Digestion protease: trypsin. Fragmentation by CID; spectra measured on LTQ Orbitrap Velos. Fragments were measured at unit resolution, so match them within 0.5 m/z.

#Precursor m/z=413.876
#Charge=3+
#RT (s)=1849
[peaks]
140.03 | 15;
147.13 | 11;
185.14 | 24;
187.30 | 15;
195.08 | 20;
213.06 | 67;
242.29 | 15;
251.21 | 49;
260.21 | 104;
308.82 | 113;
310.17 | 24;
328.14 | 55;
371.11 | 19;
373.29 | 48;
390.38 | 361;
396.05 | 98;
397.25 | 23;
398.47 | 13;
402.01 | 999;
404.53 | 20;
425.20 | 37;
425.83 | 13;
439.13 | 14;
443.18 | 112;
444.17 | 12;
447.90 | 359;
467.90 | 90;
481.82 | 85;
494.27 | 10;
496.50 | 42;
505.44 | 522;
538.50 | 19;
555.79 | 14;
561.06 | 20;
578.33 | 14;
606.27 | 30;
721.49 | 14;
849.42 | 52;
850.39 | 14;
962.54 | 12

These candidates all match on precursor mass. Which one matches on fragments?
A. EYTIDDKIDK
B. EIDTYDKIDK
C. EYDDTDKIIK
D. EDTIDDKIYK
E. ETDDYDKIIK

Final answer: E, ETDDYDKIIK. Matched b and y fragment ions: 3 for A, 3 for B, 7 for C, 4 for D and 10 for E.

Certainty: 99%
Ions assigned: y2+ = 260.21, y3+ = 373.29, y4++ = 251.21, y5++ = 308.82, y6++ = 390.38, y7++ = 447.90, y8++ = 505.44, y8-H2O++ = 496.50, b2-H2O+ = 213.06, b3-H2O+ = 328.14, b4-H2O+ = 443.18, b5-H2O+ = 606.27, b7-H2O+ = 849.42, b7-H2O++ = 425.20, b8-H2O++ = 481.82, b4-H2O+ iso1 = 444.17, b7-H2O+ iso1 = 850.39